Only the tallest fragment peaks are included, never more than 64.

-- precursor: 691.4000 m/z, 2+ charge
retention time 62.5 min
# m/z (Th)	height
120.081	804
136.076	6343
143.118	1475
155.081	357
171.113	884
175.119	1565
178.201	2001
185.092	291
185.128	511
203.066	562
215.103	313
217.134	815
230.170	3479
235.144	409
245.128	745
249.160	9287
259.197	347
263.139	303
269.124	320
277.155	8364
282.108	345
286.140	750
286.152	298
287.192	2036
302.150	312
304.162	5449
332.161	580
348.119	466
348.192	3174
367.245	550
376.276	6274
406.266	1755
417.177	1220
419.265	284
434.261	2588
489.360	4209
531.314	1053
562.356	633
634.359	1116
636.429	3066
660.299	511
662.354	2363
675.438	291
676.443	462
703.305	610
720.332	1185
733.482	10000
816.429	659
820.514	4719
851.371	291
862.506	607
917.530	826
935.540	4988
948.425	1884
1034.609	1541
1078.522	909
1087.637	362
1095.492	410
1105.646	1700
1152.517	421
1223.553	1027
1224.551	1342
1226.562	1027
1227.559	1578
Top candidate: YLAVDSPFLK[TMT6plex] - 99%
Mods: a TMT 6/10/11-plex tag on K10
Calculated mass: 1380.7856 Da
Precursor mass error: -0.1 ppm
Intensity explained: 66%
Backbone bonds with an ion: 8 of 9
Organism: Mus musculus
Peak identities:
mz,ion
120.081,immonium F
136.076,immonium Y
143.118,int. AV-CO
171.113,int. AV
185.092,int. SP
185.128,int. LA
203.066,int. DS
215.103,int. VD
217.134,int. PF-CO
230.170,intact tag
245.128,int. PF
249.160,a2
277.155,b2
286.140,int. AVD
332.161,int. SPF
348.192,b3
376.276,y1
489.360,y2
636.429,y3
733.482,y4
820.514,y5
917.530,y6-H2O
935.540,y6
1034.609,y7
1087.637,y8-H2O
1105.646,y8

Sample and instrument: Sample origin: Mus musculus. Sample details: run type: fraction series; material: liver; genotype: Hlcs floxed; time: 24 h fasted; tmt mix: eGFP-injected control and iCre-injected Hlcs liver knockout; fraction: 5. Digestion: trypsin. Data were collected with HCD fragmentation on Orbitrap Fusion Lumos.